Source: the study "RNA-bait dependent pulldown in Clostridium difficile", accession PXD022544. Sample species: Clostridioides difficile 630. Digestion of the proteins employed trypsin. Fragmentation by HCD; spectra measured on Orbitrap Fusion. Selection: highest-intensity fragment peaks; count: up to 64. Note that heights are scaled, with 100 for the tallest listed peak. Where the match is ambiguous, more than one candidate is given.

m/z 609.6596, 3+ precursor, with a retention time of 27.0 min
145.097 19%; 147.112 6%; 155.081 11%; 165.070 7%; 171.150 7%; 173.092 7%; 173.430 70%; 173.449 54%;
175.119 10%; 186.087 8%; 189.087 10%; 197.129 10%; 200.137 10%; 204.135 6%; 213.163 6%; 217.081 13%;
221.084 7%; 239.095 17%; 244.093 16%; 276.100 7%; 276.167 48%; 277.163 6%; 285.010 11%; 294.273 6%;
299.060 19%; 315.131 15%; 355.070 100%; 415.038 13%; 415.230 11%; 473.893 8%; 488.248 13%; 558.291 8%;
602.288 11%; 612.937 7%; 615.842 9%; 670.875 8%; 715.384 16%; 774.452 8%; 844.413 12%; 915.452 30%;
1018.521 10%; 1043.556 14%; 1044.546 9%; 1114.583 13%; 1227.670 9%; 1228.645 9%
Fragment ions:
y(2)	276.167
y(8)	915.452
a(2)	145.097
int(ANE)	315.131
y(9)	1043.556
y(10)	1114.583
y(4)	488.248
y(7)	844.413
y(5)	602.288
b(2)-H2O	155.081
y(1)	175.119
y(11)	1227.670
y(12)++	670.875
b(2)	173.092
Suggested sequence: ATANEILAKAEINPDTR [very strong, 99%]
Chemical formula: C77H131N23O28 | Intensity explained: 30% | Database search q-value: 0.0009 | Taxon: Clostridioides difficile | Stretches of unproven order: A1-T2, A3-E5, E11-I12, P14-D15